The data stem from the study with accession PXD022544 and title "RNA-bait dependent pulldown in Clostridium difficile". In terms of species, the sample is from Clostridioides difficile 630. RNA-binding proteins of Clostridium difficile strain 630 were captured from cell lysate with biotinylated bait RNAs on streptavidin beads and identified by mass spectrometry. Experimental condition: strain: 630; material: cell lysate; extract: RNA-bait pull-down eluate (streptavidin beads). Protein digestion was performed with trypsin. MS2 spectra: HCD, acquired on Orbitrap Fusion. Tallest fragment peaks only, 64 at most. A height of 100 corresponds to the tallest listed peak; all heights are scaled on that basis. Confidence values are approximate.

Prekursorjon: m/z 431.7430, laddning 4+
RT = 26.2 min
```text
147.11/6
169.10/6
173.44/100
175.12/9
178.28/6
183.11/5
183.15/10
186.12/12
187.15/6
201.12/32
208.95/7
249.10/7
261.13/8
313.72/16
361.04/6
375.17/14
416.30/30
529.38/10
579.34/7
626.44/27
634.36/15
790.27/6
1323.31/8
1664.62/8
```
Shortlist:
1. NVEHDFLKDPIKLR [90%]
Calculated mass: 1722.9417 Da; Explained intensity: 29%; Bonds covered: 4 of 13; Source protein: Cytosol non-specific dipeptidase (pepD, Q189Q4); Species: Clostridioides difficile
Peak identities:
```text
147.11/6 [?]
169.10/6 [?]
173.44/100 [?]
175.12/9 [y1]
178.28/6 [?]
183.11/5 [?]
183.15/10 [?]
186.12/12 [a2]
187.15/6 [?]
201.12/32 [?]
208.95/7 [?]
249.10/7 [?]
261.13/8 [?]
313.72/16 [y5++]
361.04/6 [?]
375.17/14 [?]
416.30/30 [y3]
529.38/10 [y4]
579.34/7 [?]
626.44/27 [y5]
634.36/15 [?]
790.27/6 [?]
1323.31/8 [?]
1664.62/8 [?]
```